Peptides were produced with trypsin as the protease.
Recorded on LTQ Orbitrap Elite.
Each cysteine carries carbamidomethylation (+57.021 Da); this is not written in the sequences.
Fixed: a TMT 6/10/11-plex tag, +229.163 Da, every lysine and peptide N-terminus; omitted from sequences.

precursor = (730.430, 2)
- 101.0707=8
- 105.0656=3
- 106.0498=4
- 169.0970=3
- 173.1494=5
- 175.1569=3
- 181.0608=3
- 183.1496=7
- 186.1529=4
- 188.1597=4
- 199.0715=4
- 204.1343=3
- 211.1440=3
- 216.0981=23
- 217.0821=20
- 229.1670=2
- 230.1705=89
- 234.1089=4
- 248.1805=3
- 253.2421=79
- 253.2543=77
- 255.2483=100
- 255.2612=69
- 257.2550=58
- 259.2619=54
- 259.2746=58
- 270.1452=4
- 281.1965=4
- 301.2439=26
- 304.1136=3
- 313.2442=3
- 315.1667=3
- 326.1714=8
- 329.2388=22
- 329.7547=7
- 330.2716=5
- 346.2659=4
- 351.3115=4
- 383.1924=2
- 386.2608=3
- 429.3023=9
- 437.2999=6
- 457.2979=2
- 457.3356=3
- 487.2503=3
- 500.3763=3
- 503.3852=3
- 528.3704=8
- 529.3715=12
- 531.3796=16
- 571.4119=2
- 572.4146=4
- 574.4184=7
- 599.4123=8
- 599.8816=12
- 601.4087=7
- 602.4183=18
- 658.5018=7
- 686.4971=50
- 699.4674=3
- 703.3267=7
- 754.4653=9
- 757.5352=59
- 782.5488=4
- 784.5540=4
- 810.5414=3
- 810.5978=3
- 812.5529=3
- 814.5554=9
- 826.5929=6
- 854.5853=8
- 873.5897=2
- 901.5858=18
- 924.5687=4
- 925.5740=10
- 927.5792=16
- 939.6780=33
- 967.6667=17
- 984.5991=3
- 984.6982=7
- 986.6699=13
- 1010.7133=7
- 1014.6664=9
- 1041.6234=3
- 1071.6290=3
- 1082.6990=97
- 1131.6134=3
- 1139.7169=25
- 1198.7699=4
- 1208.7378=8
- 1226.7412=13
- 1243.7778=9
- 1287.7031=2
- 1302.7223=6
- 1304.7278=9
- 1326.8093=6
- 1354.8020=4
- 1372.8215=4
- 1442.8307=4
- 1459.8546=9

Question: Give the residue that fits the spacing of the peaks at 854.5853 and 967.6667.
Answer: The interval measures 113.0814 and matches leucine or isoleucine (L/I), residue mass 113.0841.

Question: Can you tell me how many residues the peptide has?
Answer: 10 residues in total.

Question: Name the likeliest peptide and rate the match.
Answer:
1) VKAPLN(+0.98)GSQS [0.99]

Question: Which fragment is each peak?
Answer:
101.0707,immonium Q
106.0498,y1
216.0981,y2-H2O
217.0821,y2-NH3
230.1705,intact tag
234.1089,y2
301.2439,a1
304.1136,y3-NH3
326.1714,internal PLN(+0.98)
329.2388,b1
383.1924,internal PLN(+0.98)G
658.5018,a2
686.4971,b2
703.3267,y7
757.5352,b3
826.5929,a4
854.5853,b4
939.6780,a5
967.6667,b5
1082.6990,b6
1131.6134,y9
1139.7169,b7
1208.7378,b8-H2O
1226.7412,b8
1326.8093,a9
1354.8020,b9
1459.8546,p

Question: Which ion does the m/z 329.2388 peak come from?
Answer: It is b1 at m/z 329.2388: the first residue (V), charge 1+.

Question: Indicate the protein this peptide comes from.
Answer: MICOS complex subunit MIC10 (MGAL_10B090154, A0A8B6F700), residues 96 to 105; it is shared, with other genes numbering 1.

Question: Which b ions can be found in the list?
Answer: b1, b2, b3, b4, b5, b6, b7, b8 and b9.

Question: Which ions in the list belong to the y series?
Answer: y1, y2, y7 and y9.